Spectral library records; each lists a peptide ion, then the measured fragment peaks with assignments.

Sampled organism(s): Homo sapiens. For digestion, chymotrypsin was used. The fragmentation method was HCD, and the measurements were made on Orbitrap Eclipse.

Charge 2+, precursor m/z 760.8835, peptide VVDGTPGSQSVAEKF
120.081, 2 [Imm-F]
128.107, 1
129.102, 12
136.076, 3
138.055, 3
149.197, 1
159.076, 2 [int GT]
166.052, 3
171.148, 31 [a2]
179.356, 1
181.556, 2
181.572, 4
183.111, 2
185.092, 2
187.107, 2 [int SV]
194.324, 1
199.144, 9 [b2]
201.123, 2
215.101, 2 [int VD]
227.175, 5
228.098, 4
229.154, 2
240.133, 6
242.113, 2 [int PGS]
244.093, 2
246.107, 2
247.565, 2
255.169, 3
256.092, 5 [int DGT-H2O]
259.139, 2
272.124, 2 [int VDG]
274.102, 10 [int DGT]
294.181, 9 [y2]
314.169, 7 [b3]
314.208, 2
315.164, 2 [int QSV]
327.166, 2
353.303, 2
355.160, 19
370.170, 3 [int PGSQ]
371.190, 3 [b4]
373.173, 10 [int VDGT]
374.168, 4
423.225, 3 [y3]
426.235, 3
427.223, 3
439.189, 3
444.243, 6 [a5]
454.228, 6 [b5-H2O]
457.202, 2 [int PGSQS]
472.238, 6 [b5]
494.259, 8 [y4]
498.231, 4
508.244, 2
511.287, 13
512.290, 24
516.241, 7
525.267, 12 [y10^2]
538.261, 8
570.073, 2
593.326, 2 [y5]
627.312, 5
628.298, 2
652.812, 2 [y13-H2O^2]
680.355, 5 [y6]
743.382, 2
752.381, 2 [prec-NH3^2]
756.351, 9
848.417, 2
860.372, 2
883.781, 2
884.444, 10
895.465, 4 [y8]
952.472, 8 [y9]
1031.495, 3
1032.504, 4 [y10-NH3]
1049.525, 100 [y10]
1049.781, 3
1207.597, 7 [y12]
1304.610, 5 [y13-H2O]
1305.596, 4 [y13-NH3]
1322.621, 27 [y13]
Estimated confidence: firm

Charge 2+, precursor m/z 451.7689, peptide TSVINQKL
120.080, 30
123.044, 4
124.154, 4
129.092, 5
129.102, 100
130.065, 10
132.102, 11 [y1]
133.062, 4
136.075, 81
141.101, 5
142.396, 4
143.081, 24
143.092, 4
143.117, 4
145.061, 6
147.044, 11
156.078, 5
157.096, 6
159.092, 30
159.112, 24
161.092, 79 [a2]
165.054, 36
166.086, 10
169.134, 5
170.060, 5
171.076, 16 [b2-H2O]
171.149, 5
173.128, 18
181.132, 4
181.561, 13
181.577, 4
182.081, 51
183.174, 6
185.090, 5
185.164, 87
185.529, 5
187.107, 9
189.087, 49 [b2]
193.097, 8
195.113, 5
198.124, 13
201.068, 6
203.031, 5
203.103, 4
209.092, 7
213.159, 35
217.670, 5
226.118, 22
228.134, 12
233.164, 7
239.103, 30
239.150, 15
240.134, 34
243.109, 37
244.129, 10
245.161, 5
248.107, 7
252.134, 5
254.303, 5
257.046, 5
257.162, 10
260.196, 41 [y2]
270.145, 51 [b3-H2O]
270.179, 8
288.154, 14 [b3]
313.186, 8
327.204, 6 [int VIN]
336.164, 11
337.150, 24
351.135, 6
352.189, 7
354.178, 16
356.193, 16 [int INQ]
370.245, 12 [y3-H2O]
371.232, 15 [y3-NH3]
388.257, 14 [y3]
399.728, 5
437.061, 5
442.770, 6
455.263, 12 [int VINQ]
467.261, 9
485.274, 18 [y4-NH3]
502.299, 71 [y4]
533.250, 6
542.295, 7
563.757, 8
598.358, 14 [y5-NH3]
612.287, 18
615.382, 81 [y5]
676.345, 8
697.424, 7 [y6-NH3]
714.450, 58 [y6]
784.455, 7 [y7-NH3]
796.376, 7
801.482, 28 [y7]
911.396, 13
Estimated confidence: firm

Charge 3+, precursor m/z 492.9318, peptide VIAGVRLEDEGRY
181.568, 1
182.081, 1 [y1]
185.165, 28 [a2]
213.160, 5 [b2]
361.183, 2
384.235, 1 [int AGVR]
395.204, 5 [y3]
515.768, 2
524.247, 12 [y4]
542.281, 2
542.780, 2
551.286, 21
597.300, 12 [y10^2]
603.294, 1
607.828, 3
623.810, 1 [y11-H2O^2]
624.307, 3 [y11-NH3^2]
626.362, 2
632.817, 100 [y11^2]
639.273, 2 [y5]
689.359, 19 [y12^2]
741.389, 11
768.313, 2 [y6]
854.469, 2
870.430, 4
881.398, 3 [y7]
927.452, 1
1020.468, 2 [y8-NH3]
1066.523, 1
Estimated confidence: firm